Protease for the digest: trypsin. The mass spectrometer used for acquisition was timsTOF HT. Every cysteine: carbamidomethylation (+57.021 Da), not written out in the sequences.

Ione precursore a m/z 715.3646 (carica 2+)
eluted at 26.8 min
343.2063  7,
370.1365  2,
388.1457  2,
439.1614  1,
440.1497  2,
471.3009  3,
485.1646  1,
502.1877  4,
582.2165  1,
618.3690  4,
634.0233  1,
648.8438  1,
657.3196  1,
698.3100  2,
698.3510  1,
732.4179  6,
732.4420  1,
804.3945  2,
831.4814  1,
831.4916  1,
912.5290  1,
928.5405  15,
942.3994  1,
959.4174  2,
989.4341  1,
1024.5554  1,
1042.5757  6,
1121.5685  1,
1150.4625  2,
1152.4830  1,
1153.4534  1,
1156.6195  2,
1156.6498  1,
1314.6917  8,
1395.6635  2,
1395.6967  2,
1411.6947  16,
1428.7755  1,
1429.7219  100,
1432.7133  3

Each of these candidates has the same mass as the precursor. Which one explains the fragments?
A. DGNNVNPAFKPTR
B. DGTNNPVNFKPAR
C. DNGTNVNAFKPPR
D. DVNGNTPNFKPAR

B; DGTNNPVNFKPAR. How many b and y ions match? 1 for A, 13 for B, 5 for C and 7 for D.

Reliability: 0.99
Interpreted peaks: {"y3": 343.2063, "y4": 471.3009, "y5": 618.3690, "y6": 732.4179, "y7": 831.4814, "y8": 928.5405, "y9": 1042.5757, "y10": 1156.6195, "y12": 1314.6917, "b4": 388.1457, "b5": 502.1877, "b7": 698.3100, "b9": 959.4174, "y12-18^2+": 648.8438, "b4-18": 370.1365, "b5-17": 485.1646, "b6-17": 582.2165, "b9-17": 942.3994, "precursor": 1429.7219}